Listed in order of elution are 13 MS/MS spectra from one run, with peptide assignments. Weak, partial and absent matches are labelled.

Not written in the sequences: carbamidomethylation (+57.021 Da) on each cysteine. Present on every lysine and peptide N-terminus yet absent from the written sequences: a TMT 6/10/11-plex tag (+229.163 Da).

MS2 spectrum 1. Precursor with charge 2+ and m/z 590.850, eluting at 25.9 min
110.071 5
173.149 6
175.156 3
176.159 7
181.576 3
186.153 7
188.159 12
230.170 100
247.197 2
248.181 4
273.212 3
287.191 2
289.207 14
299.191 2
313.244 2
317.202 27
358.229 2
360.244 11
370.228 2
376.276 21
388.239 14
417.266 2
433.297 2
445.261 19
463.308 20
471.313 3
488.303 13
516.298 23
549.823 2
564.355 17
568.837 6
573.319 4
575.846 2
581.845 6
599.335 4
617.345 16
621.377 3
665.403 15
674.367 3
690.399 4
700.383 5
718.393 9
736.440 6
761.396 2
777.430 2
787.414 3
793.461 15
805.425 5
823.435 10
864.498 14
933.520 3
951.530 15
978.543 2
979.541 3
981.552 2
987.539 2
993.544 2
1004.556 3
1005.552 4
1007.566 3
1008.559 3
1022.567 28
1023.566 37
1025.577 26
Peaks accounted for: 230.17 -> tag ion, 289.21 -> a1, 317.20 -> b1, 360.24 -> a2, 370.23 -> b2-H2O, 376.28 -> y1, 388.24 -> b2, 417.27 -> a3, 445.26 -> b3, 463.31 -> y2, 488.30 -> a4, 516.30 -> b4, 564.36 -> y3, 581.85 -> parent-H2O++, 599.34 -> b5-H2O, 617.35 -> b5, 665.40 -> y4, 690.40 -> a6, 700.38 -> b6-H2O, 718.39 -> b6, 736.44 -> y5, 777.43 -> a7, 787.41 -> b7-H2O, 793.46 -> y6, 805.43 -> b7, 864.50 -> y7
Leading candidate: SAGATTSK (0.99)
Share of listed intensity explained: 63%

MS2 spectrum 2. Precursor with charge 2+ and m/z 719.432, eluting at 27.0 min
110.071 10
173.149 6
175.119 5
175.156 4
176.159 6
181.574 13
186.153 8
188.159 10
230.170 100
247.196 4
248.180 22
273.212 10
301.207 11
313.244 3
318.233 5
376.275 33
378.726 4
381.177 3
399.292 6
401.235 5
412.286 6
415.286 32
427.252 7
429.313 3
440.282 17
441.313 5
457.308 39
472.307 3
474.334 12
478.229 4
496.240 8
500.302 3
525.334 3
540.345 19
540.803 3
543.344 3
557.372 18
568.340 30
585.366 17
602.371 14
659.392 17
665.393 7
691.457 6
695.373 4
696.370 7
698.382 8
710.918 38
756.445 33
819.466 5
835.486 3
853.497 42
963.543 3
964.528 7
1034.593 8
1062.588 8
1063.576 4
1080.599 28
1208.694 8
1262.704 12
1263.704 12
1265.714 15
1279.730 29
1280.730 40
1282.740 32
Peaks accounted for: 230.17 -> tag ion, 273.21 -> a1, 301.21 -> b1, 376.28 -> y1, 378.73 -> y5++, 381.18 -> int PGPE, 427.25 -> y6++, 429.31 -> a2, 440.28 -> b2-NH3, 457.31 -> b2, 478.23 -> int PPGPE, 557.37 -> a3, 568.34 -> b3-NH3, 585.37 -> b3, 602.37 -> y3, 659.39 -> y4, 665.39 -> b4-NH3, 710.92 -> parent-NH3++, 756.45 -> y5, 819.47 -> b6-NH3, 835.49 -> y6-H2O, 853.50 -> y6, 963.54 -> y7-H2O, 964.53 -> y7-NH3, 1034.59 -> a8, 1062.59 -> b8
Leading candidate: ARQPPGPEK (0.99)
Share of listed intensity explained: 54%; Protein's organism: Mus musculus

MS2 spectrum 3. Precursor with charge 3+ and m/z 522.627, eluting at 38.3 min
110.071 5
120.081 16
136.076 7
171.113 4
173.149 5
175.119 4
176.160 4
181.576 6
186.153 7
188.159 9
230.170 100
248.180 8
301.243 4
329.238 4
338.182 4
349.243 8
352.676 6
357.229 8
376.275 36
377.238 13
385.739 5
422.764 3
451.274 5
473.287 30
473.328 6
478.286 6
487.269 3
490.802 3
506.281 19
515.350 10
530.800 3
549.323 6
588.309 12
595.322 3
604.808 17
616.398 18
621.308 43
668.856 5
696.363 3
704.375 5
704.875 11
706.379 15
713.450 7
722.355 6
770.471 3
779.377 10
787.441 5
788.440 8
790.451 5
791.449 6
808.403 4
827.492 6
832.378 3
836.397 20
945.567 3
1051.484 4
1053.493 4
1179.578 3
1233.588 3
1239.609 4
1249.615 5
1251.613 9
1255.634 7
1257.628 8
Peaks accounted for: 120.08 -> immonium F, 230.17 -> tag ion, 349.24 -> a1, 357.23 -> y4-NH3++, 376.28 -> y1, 377.24 -> b1, 385.74 -> y5-NH3++, 422.76 -> y6++, 473.29 -> y7++, 478.29 -> a2, 506.28 -> b2, 515.35 -> y2-NH3, 530.80 -> y8++, 595.32 -> y9++, 616.40 -> y3-NH3, 621.31 -> b3, 713.45 -> y4-NH3, 722.36 -> b4, 770.47 -> y5-NH3, 779.38 -> b5, 808.40 -> a6, 827.49 -> y6-NH3, 836.40 -> b6, 945.57 -> y7
Leading candidate: FEDTGGPTRK (0.99)
Share of listed intensity explained: 61%; Protein's organism: Mus musculus

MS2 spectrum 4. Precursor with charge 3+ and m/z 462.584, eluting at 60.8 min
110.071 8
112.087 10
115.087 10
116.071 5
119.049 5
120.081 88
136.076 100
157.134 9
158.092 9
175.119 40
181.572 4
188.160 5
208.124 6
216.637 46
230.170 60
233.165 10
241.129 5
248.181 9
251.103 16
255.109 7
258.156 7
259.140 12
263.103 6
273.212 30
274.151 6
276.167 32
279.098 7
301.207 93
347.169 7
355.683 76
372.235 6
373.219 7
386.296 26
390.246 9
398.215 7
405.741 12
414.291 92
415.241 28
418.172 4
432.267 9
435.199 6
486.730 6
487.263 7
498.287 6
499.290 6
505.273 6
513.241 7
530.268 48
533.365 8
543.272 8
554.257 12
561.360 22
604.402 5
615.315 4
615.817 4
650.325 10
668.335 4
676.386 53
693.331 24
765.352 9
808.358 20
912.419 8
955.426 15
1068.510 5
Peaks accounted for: 112.09 -> immonium R-NH3, 120.08 -> immonium F, 136.08 -> immonium Y, 158.09 -> y1-NH3, 175.12 -> y1, 208.12 -> y3-NH3++, 216.64 -> y3++, 230.17 -> tag ion, 251.10 -> int DY-CO, 258.16 -> y2-H2O, 259.14 -> y2-NH3, 263.10 -> int FD, 273.21 -> a1, 274.15 -> y4++, 276.17 -> y2, 279.10 -> int DY, 301.21 -> b1, 347.17 -> y5-NH3++, 355.68 -> y5++, 386.30 -> a2, 414.29 -> b2, 415.24 -> y3-NH3, 432.27 -> y3, 435.20 -> int YDR, 486.73 -> y7++, 530.27 -> y4-NH3, 533.37 -> a3, 543.27 -> y8++, 561.36 -> b3, 676.39 -> b4, 693.33 -> y5-NH3, 808.36 -> y6-NH3, 955.43 -> y7-NH3, 1068.51 -> y8-NH3
Leading candidate: ALFDYDRTR (0.99)
Share of listed intensity explained: 83%; Protein's organism: Mus musculus

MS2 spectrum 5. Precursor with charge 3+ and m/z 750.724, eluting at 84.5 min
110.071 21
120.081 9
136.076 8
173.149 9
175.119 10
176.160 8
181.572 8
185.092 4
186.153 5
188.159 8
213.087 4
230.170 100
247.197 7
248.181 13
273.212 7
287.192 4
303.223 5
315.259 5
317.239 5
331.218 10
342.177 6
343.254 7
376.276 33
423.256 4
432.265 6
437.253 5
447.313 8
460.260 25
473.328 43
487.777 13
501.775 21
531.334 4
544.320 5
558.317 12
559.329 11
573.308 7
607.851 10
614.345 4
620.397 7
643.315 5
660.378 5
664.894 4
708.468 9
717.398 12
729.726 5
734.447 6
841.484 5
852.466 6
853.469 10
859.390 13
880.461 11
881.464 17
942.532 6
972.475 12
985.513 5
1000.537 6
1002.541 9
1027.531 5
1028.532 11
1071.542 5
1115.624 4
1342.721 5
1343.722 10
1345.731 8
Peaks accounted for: 175.12 -> y1, 230.17 -> tag ion, 342.18 -> y3-NH3, 437.25 -> b6++, 501.78 -> b7++, 558.32 -> b8++, 607.85 -> b9++, 614.35 -> b4-NH3, 643.32 -> y6-CH4SO, 859.39 -> y8-CH4SO, 972.48 -> y9-CH4SO, 985.51 -> b7-NH3, 1002.54 -> b7, 1071.54 -> y10-CH4SO, 1115.62 -> b8
Leading candidate: SRTGLEELVLSEM[Oxidation]NSPSR (0.90)
Share of listed intensity explained: 33%; Protein's organism: Mus musculus

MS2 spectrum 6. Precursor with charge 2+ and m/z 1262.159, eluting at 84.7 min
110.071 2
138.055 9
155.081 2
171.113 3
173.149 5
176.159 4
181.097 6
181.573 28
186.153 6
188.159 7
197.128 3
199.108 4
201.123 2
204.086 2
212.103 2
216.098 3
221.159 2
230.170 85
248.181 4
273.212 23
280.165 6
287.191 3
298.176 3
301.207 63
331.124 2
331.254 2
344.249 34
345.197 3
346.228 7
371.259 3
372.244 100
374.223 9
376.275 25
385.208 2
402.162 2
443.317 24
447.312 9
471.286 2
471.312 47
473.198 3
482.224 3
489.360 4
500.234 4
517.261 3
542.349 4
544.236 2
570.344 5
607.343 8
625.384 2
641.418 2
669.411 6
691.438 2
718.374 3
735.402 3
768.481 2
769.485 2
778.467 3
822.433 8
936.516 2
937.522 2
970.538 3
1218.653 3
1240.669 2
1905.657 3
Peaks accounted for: 230.17 -> tag ion, 287.19 -> b1, 346.23 -> a2, 374.22 -> b2, 376.28 -> y1, 489.36 -> y2, 542.35 -> a4, 570.34 -> b4, 691.44 -> y4, 778.47 -> y5
Leading candidate: GSPVSQGSSVSLNSNDSAMLK (0.90)
Share of listed intensity explained: 23%; Protein's organism: Mus musculus

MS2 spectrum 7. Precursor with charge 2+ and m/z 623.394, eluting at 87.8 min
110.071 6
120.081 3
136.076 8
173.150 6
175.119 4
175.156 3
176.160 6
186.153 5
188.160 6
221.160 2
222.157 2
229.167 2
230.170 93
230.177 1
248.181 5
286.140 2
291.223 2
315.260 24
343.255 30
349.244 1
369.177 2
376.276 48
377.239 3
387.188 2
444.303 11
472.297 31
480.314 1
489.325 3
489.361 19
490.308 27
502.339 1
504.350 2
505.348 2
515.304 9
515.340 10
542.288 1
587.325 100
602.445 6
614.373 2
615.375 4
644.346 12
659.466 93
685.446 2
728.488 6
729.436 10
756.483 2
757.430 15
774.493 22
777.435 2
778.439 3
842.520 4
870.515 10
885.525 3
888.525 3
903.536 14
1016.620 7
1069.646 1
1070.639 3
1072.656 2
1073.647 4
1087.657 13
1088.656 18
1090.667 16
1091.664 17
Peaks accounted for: 230.17 -> tag ion, 286.14 -> int DLG, 315.26 -> a1, 343.26 -> b1, 376.28 -> y1, 444.30 -> a2, 472.30 -> b2, 489.36 -> y2, 587.33 -> b3, 659.47 -> y4, 729.44 -> a5, 756.48 -> y5-H2O, 757.43 -> b5, 774.49 -> y5, 842.52 -> a6, 870.52 -> b6, 885.53 -> y6-H2O, 903.54 -> y6
Leading candidate: LEDLGLK (0.45); or LEDGLLK (0.45)

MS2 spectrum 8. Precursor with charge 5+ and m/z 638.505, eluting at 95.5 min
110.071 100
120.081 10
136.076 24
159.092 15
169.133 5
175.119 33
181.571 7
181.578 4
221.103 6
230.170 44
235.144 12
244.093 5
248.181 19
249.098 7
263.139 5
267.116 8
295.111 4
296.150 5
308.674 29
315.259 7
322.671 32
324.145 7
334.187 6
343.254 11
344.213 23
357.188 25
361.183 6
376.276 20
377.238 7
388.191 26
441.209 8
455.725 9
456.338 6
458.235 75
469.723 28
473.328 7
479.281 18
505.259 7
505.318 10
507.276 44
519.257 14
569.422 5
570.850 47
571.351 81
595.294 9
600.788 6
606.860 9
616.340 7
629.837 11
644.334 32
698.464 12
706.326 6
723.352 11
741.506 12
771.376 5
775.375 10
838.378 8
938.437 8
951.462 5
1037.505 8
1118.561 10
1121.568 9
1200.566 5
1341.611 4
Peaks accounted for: 110.07 -> immonium H, 120.08 -> immonium F, 136.08 -> immonium Y, 159.09 -> immonium W, 175.12 -> y1, 230.17 -> tag ion, 235.14 -> int YV-CO, 244.09 -> int NE, 263.14 -> int YV, 267.12 -> int MY-CO, 295.11 -> int MY, 296.15 -> int HW-CO, 322.67 -> b3++, 324.15 -> int HW, 334.19 -> int PVH, 344.21 -> b1, 361.18 -> y3, 388.19 -> b4++, 441.21 -> y4-NH3, 458.24 -> y4, 469.72 -> b5++, 479.28 -> a2, 507.28 -> b2, 519.26 -> b6++, 595.29 -> y5, 600.79 -> b7++, 616.34 -> a3, 644.33 -> b3, 706.33 -> y6-NH3, 723.35 -> y6, 775.38 -> b4, 838.38 -> y7, 938.44 -> b5, 951.46 -> y8, 1037.51 -> b6, 1200.57 -> b7, 1341.61 -> y11
Leading candidate: NYHMYVYPVHWQFNELDQHPADR (0.99)
Share of listed intensity explained: 63%; Protein's organism: Mus musculus

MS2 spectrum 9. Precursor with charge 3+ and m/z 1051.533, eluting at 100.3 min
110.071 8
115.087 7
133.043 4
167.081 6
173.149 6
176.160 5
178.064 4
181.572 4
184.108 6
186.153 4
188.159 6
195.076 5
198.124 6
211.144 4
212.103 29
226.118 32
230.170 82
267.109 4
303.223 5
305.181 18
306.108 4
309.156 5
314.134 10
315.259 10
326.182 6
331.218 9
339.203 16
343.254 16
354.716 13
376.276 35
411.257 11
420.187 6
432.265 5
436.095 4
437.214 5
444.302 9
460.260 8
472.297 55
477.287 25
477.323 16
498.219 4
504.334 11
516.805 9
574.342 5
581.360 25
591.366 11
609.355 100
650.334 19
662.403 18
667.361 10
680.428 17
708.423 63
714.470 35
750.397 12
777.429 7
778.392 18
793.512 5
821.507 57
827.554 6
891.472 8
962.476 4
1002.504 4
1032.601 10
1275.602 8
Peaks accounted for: 110.07 -> immonium H, 133.04 -> immonium C(cam), 184.11 -> int PN-CO, 198.12 -> int PQ-CO, 211.14 -> int LP, 212.10 -> int PN, 226.12 -> int PQ, 230.17 -> tag ion, 267.11 -> int EH, 305.18 -> b3++, 309.16 -> int PNP, 315.26 -> a1, 339.20 -> int PQL, 343.25 -> b1, 354.72 -> b4++, 376.28 -> y1, 411.26 -> b5++, 436.10 -> int CCD, 437.21 -> int PNPQ, 444.30 -> a2, 472.30 -> b2, 477.32 -> y2, 516.81 -> b7++, 574.34 -> y3-NH3, 581.36 -> a3, 591.37 -> y3, 609.36 -> b3, 662.40 -> y4, 680.43 -> a4, 708.42 -> b4, 777.43 -> y5, 793.51 -> a5, 821.51 -> b5, 891.47 -> y6, 1002.50 -> y7-NH3, 1032.60 -> b7
Leading candidate: LEHVLPNPQLLCCDNTQNDANTK (0.99)
Share of listed intensity explained: 74%; Protein's organism: Mus musculus

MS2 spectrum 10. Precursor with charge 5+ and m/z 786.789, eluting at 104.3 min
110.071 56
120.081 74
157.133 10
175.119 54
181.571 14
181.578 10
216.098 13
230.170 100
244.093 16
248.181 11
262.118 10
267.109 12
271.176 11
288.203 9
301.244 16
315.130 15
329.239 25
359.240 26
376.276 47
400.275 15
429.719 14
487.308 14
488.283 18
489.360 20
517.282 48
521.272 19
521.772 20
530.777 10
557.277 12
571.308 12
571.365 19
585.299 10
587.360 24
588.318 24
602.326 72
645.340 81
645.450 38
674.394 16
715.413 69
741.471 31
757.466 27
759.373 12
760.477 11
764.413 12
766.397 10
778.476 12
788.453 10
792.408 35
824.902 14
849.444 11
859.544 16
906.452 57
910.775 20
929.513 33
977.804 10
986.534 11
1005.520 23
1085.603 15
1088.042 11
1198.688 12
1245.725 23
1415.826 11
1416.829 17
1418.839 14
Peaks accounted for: 110.07 -> immonium H, 120.08 -> immonium F, 175.12 -> y1, 216.10 -> int SQ, 230.17 -> tag ion, 244.09 -> int NE, 262.12 -> int FN, 267.11 -> int HE, 271.18 -> y2-NH3, 288.20 -> y2, 315.13 -> int NEA, 359.24 -> y3, 488.28 -> y4, 517.28 -> b3, 557.28 -> y10-NH3++, 585.30 -> y5-NH3, 588.32 -> b4, 602.33 -> y5, 645.34 -> b5, 715.41 -> y6, 764.41 -> a6, 792.41 -> b6, 906.45 -> b7, 1005.52 -> b8
Leading candidate: TADAGFNVFTQHEVLHRPFGCDAESQALNEAIR (0.90)
Share of listed intensity explained: 56%; Protein's organism: Mus musculus
Probably mixed in: VASLDVDGVIK (2+), giving 376.28 -> y1, 400.28 -> b2, 487.31 -> b3, 489.36 -> y2, 645.45 -> y4, 760.48 -> y5, 859.54 -> y6, 929.51 -> b7, 986.53 -> b8, 1085.60 -> b9, 1198.69 -> b10, 1245.73 -> y10

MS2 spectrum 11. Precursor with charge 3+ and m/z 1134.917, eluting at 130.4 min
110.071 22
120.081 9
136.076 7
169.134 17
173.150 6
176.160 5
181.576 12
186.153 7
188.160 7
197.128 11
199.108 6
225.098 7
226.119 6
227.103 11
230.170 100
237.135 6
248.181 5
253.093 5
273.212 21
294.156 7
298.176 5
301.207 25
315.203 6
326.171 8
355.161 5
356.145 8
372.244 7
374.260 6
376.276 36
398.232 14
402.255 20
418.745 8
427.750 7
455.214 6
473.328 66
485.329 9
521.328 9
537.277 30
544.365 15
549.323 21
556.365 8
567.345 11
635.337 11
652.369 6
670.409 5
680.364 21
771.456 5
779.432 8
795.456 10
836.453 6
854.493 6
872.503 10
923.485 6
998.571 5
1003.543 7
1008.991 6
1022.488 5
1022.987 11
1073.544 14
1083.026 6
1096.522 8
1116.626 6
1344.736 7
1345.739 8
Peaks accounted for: 120.08 -> immonium F, 136.08 -> immonium Y, 230.17 -> tag ion, 273.21 -> a1, 298.18 -> int TPV, 301.21 -> b1, 326.17 -> int PVE, 356.15 -> int PEE, 374.26 -> a2, 376.28 -> y1, 402.26 -> b2, 455.21 -> int PVEE, 473.33 -> y2, 521.33 -> a3, 544.37 -> y3, 549.32 -> b3, 652.37 -> a4, 680.36 -> b4, 779.43 -> b5, 836.45 -> b6, 923.49 -> b7, 998.57 -> y7, 1022.49 -> b16++, 1022.99 -> b16++ isotope, 1073.54 -> y16-NH3++
Leading candidate: ATFMVGSYGPRPEEYEFLTPVEEAPK (0.90)
Share of listed intensity explained: 57%; Protein's organism: Mus musculus
Probably mixed in: AALAGGTTMILDHVFPDAGVSLLAAYEQWR (3+), giving 372.24 -> b2, 485.33 -> b3, 556.37 -> b4, 670.41 -> b6, 771.46 -> b7, 872.50 -> b8, 1003.54 -> b9, 1116.63 -> b10, 1344.74 -> b12

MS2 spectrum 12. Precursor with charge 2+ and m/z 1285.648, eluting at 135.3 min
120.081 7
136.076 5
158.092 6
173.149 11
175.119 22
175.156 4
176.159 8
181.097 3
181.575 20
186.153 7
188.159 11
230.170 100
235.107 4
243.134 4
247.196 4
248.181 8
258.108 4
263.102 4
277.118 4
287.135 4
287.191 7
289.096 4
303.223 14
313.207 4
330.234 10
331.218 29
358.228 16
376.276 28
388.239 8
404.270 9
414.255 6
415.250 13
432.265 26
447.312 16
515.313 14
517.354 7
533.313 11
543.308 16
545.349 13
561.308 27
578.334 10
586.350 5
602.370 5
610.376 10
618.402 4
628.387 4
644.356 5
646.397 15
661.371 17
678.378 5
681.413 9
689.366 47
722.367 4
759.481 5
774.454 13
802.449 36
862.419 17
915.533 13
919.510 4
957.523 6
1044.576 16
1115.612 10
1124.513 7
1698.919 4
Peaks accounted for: 120.08 -> immonium F, 158.09 -> y1-NH3, 175.12 -> y1, 230.17 -> tag ion, 287.14 -> int SQA, 303.22 -> a1, 331.22 -> b1, 404.27 -> a2, 414.26 -> b2-H2O, 432.27 -> b2, 517.35 -> a3, 545.35 -> b3, 618.40 -> a4, 628.39 -> b4-H2O, 646.40 -> b4, 759.48 -> b5, 862.42 -> y7, 919.51 -> b6, 1124.51 -> y9
Leading candidate: TTLTLCVEAIDFDSQACQLR (0.90)
Share of listed intensity explained: 38%; Protein's organism: Mus musculus
Probably mixed in: TTEQLIEAVNNGDFEAYAK (2+), giving 376.28 -> y1, 447.31 -> y2, 561.31 -> b3, 610.38 -> y3, 681.41 -> y4, 689.37 -> b4, 802.45 -> b5, 915.53 -> b6, 957.52 -> y6, 1044.58 -> b7, 1115.61 -> b8

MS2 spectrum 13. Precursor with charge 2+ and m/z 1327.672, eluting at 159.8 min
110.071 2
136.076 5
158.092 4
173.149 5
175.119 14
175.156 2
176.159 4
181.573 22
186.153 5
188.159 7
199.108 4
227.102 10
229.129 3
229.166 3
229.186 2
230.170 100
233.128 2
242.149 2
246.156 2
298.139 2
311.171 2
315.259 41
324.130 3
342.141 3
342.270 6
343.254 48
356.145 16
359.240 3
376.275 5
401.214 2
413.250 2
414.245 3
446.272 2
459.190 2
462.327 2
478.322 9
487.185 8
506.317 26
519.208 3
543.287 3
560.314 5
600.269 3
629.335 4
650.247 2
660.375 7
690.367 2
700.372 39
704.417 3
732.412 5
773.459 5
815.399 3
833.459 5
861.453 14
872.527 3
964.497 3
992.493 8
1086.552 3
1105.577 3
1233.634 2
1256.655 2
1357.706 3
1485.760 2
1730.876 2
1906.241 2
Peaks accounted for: 136.08 -> immonium Y, 158.09 -> y1-NH3, 175.12 -> y1, 229.13 -> y2-NH3, 230.17 -> tag ion, 246.16 -> y2, 315.26 -> a1, 343.25 -> b1, 356.15 -> int PEE, 359.24 -> y3, 446.27 -> y4, 478.32 -> a2, 487.19 -> int PEEM, 506.32 -> b2, 519.21 -> int YPEE, 543.29 -> y5-NH3, 560.31 -> y5, 600.27 -> int PEEMI, 700.37 -> y7-CH4SO, 704.42 -> a4, 732.41 -> b4, 815.40 -> y8-CH4SO, 833.46 -> a5, 861.45 -> b5, 964.50 -> a6, 992.49 -> b6, 1086.55 -> y11-CH4SO, 1105.58 -> b7, 1233.63 -> b8, 1256.66 -> y13-CH4SO, 1357.71 -> y14-CH4SO, 1485.76 -> y15-CH4SO
Leading candidate: IYPEEMIQTGISAIDGM[Oxidation]NSIAR (0.99)
Share of listed intensity explained: 75%; Protein's organism: Mus musculus

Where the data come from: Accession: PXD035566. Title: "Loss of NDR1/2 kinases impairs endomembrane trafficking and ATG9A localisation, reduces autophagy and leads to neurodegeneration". Taxonomy: Mus musculus. Experimental condition: strain: C57BL/6J background; material: hippocampus; time: postnatal day 20; extract: total proteome (phospho-enrichment flow-through), high-pH reversed-phase fraction; tmt mix: 5 control and 5 Ndr1/2 double knockout hippocampi; fraction: high-pH fraction 4. Enzyme used for proteolysis: trypsin. Fragmentation by HCD; spectra measured on Orbitrap Eclipse.